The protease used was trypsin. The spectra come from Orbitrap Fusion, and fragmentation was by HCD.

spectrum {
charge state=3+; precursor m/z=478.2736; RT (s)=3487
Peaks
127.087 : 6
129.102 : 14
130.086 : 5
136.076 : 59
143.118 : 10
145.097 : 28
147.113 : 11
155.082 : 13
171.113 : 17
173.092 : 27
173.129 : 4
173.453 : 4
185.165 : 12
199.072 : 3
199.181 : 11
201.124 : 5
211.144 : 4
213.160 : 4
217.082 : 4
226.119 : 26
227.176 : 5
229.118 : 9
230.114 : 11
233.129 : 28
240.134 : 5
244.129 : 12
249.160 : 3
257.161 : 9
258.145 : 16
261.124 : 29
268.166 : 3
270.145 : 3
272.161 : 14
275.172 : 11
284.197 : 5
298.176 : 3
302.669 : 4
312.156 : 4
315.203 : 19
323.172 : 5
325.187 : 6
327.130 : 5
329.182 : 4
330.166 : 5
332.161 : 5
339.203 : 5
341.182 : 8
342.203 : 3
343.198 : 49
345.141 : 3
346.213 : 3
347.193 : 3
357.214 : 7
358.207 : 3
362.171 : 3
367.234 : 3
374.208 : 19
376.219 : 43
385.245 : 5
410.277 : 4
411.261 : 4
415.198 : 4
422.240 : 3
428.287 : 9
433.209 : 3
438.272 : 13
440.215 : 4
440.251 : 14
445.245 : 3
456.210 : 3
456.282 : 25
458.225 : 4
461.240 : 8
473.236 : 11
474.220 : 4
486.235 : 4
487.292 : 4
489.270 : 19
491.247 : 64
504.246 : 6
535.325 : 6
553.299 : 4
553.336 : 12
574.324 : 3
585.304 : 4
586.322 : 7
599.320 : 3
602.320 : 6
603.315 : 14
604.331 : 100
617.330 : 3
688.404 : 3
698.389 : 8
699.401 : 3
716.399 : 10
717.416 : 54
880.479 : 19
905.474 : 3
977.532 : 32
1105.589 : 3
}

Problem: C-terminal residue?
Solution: Lysine, symbol K.

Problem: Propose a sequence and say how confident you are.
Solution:
1. ATAVIPYIIDTQK 0.99

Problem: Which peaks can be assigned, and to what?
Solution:
| m/z | ion |
|---|---|
| 147.113 | y1 |
| 275.172 | y2 |
| 376.219 | y3 |
| 491.247 | y4 |
| 604.331 | y5 |
| 302.669 | y5++ |
| 717.416 | y6 |
| 880.479 | y7 |
| 977.532 | y8 |
| 489.270 | y8++ |
| 173.092 | b2 |
| 244.129 | b3 |
| 343.198 | b4 |
| 456.282 | b5 |
| 553.336 | b6 |
| 716.399 | b7 |
| 129.102 | y1-H2O |
| 130.086 | y1-NH3 |
| 257.161 | y2-H2O |
| 258.145 | y2-NH3 |
| 358.207 | y3-H2O |
| 473.236 | y4-H2O |
| 474.220 | y4-NH3 |
| 586.322 | y5-H2O |
| 699.401 | y6-H2O |
| 155.082 | b2-H2O |
| 226.119 | b3-H2O |
| 325.187 | b4-H2O |
| 438.272 | b5-H2O |
| 535.325 | b6-H2O |
| 698.389 | b7-H2O |
| 145.097 | a2 |
| 315.203 | a4 |
| 428.287 | a5 |
| 688.404 | a7 |
| 143.118 | AV-CO internal |
| 171.113 | AV internal |
| 185.165 | VI-CO internal |
| 199.072 | DT-H2O internal |
| 199.181 | II-CO internal |
| 201.124 | ID-CO internal |
| 211.144 | IP internal |
| 213.160 | VI internal |
| 217.082 | DT internal |
| 227.176 | II internal |
| 229.118 | ID internal |
| 230.114 | TQ internal |
| 233.129 | PY-CO internal |
| 261.124 | PY internal |
| 272.161 | TAV internal |
| 284.197 | AVI internal |
| 312.156 | IDT-H2O internal |
| 327.130 | DTQ-H2O internal |
| 330.166 | IDT internal |
| 342.203 | IID internal |
| 345.141 | DTQ internal |
| 374.208 | IPY internal |
| 385.245 | TAVI internal |
| 458.225 | IDTQ internal |
| 487.292 | IPYI internal |
| 602.320 | PYIID internal |
| 136.076 | immonium Y |

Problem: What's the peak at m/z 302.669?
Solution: Ion y5++ is the peak at m/z 302.669: the last 5 residues (IDTQK), charge 2+.

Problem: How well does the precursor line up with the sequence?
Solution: Theoretical m/z 478.2731; mass error +1.1 ppm.

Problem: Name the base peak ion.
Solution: m/z 604.331 is due to y5, that is, the last 5 residues (IDTQK), charge 1+.

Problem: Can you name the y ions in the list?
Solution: y1, y2, y3, y4, y5, y6, y7 and y8.